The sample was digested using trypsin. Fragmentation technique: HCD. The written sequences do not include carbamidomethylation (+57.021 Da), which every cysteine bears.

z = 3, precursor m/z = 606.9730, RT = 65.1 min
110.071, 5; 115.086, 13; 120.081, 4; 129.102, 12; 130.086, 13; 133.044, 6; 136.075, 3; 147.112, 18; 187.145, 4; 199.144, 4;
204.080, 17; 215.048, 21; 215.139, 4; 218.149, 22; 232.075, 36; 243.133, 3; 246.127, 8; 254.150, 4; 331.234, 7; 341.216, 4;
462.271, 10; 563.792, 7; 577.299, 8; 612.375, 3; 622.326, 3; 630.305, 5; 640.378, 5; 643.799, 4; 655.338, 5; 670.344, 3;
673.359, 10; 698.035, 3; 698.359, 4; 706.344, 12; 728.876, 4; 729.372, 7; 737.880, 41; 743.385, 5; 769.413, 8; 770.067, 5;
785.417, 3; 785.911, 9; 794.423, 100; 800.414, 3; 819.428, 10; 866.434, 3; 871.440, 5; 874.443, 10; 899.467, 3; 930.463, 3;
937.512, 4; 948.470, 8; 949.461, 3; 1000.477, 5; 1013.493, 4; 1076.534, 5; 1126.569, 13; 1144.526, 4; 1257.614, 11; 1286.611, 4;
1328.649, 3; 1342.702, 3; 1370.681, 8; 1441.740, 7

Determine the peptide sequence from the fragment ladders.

Since the precursor at m/z 606.9730 has charge 3+, its neutral mass is 1817.897 Da.

Reading the y ions from the C-terminus, with water plus a proton (19.018) as the start:
y1 147.112: +128.094 = K
y2 218.149: +71.037 = A
y3 331.234: +113.085 = L/I
y4 462.271: +131.037 = M
y5 577.299: +115.028 = D
y6 706.344: +129.045 = E
y7 819.428: +113.084 = L/I
y8 948.470: +129.042 = E
y9 1076.534: +128.064 = Q
What is left from the last y ion to MH+: 742.37 = a gap of unknown composition

b-ion ladder, read starting at the N-terminus, from a single proton (1.007):
b2 232.075: +231.068 = possibly A + C(+57.02)
b? 630.305: +398.230 = a gap of unknown composition
b? 743.385: +113.080 = L/I
b? 871.440: +128.055 = Q
b? 1000.477: +129.037 = E

The steps fix [231.068 Da][398.230 Da]LQELEDMLAK, where a mass stands for residues that they leave open. Leu and Ile weigh the same, so both are written L.

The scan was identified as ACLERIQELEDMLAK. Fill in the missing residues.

AC(+57.02) weighs 231.068, for the gap of 231.068.
LER weighs 398.228, for the gap of 398.230.
The peptide's calculated mass is 1817.902 Da.

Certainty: 99%
What each peak is: 794.423 -> y13++, 737.880 -> y12++, 232.075 -> b2, 218.149 -> y2, 147.112 -> y1, 204.080 -> a2, 130.086 -> y1-NH3, 129.102 -> y1-H2O, 706.344 -> y6, 819.428 -> y7, 874.443 -> y14++, 462.271 -> y4, 673.359 -> y11++, 785.911 -> y13-NH3++, 948.470 -> y8, 577.299 -> y5, 729.372 -> y12-NH3++, 331.234 -> y3, 133.044 -> immonium C(cam), 1000.477 -> b8, 743.385 -> b6, 871.440 -> b7, 1076.534 -> y9, 630.305 -> b5, 728.876 -> y12-H2O++, 215.139 -> int LE-CO, 930.463 -> y8-H2O, 785.417 -> y13-H2O++, 243.133 -> int LE